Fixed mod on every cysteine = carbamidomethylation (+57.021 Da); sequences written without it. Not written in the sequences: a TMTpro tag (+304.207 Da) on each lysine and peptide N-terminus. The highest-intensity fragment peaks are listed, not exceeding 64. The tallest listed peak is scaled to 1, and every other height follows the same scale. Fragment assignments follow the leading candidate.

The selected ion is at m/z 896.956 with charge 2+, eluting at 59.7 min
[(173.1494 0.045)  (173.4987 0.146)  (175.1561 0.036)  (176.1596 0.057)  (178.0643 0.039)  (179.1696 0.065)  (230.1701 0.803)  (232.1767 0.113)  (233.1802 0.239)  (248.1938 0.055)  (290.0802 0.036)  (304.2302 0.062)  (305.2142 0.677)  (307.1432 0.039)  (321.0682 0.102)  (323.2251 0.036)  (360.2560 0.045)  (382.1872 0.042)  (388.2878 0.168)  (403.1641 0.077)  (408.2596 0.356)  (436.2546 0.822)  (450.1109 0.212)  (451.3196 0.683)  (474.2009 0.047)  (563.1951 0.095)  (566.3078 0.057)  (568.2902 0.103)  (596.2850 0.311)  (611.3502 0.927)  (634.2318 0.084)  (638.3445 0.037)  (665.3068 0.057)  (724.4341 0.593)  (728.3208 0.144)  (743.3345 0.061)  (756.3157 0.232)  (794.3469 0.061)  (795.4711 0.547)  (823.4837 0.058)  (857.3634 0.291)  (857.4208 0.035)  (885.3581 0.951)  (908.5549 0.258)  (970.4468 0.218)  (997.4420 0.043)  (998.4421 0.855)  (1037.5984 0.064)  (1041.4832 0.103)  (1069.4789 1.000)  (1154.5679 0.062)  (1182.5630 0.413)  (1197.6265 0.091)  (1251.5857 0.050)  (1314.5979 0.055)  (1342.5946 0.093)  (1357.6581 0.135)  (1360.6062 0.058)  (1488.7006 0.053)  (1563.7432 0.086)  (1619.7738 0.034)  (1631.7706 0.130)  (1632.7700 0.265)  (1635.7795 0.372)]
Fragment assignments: [(451.3196, "y1 +K"), (611.3502, "y2 +C"), (724.4341, "y3 +L"), (795.4711, "y4 +A"), (908.5549, "y5 +L"), (1037.5984, "y6 +E"), (1197.6265, "y7 +C"), (1357.6581, "y8 +C"), (436.2546, "b1 +M"), (596.2850, "b2 +C"), (756.3157, "b3 +C"), (885.3581, "b4 +E"), (998.4421, "b5 +L"), (1069.4789, "b6 +A"), (1182.5630, "b7 +L"), (1342.5946, "b8 +C"), (408.2596, "a1"), (568.2902, "a2"), (728.3208, "a3"), (857.3634, "a4"), (970.4468, "a5"), (1041.4832, "a6"), (1154.5679, "a7"), (1314.5979, "a8"), (290.0802, "internal CE"), (321.0682, "internal CC"), (403.1641, "internal CEL"), (450.1109, "internal CCE"), (474.2009, "internal CELA"), (563.1951, "internal CCEL"), (305.2142, "whole tag")]
Likeliest peptide: MCCELALCK
Posterior probability: 0.99
Molecular formula: C62[13C]14H131N15[15N]4O21S4 | Monoisotopic mass: 1791.9001 Da | Source protein: Ras/Rap GTPase-activating protein SynGAP (Syngap1, Q9QUH6) | Protein positions: 545-553 | Measured neutral mass: 1791.897 Da | Residues the ladder does not order: none

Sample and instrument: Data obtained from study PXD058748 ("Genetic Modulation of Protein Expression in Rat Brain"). The sample analysed here came from Rattus norvegicus. Recorded for this sample: material: whole brain. Peptides were produced with trypsin as the protease. Mass spectrometer Orbitrap Fusion, fragmentation HCD.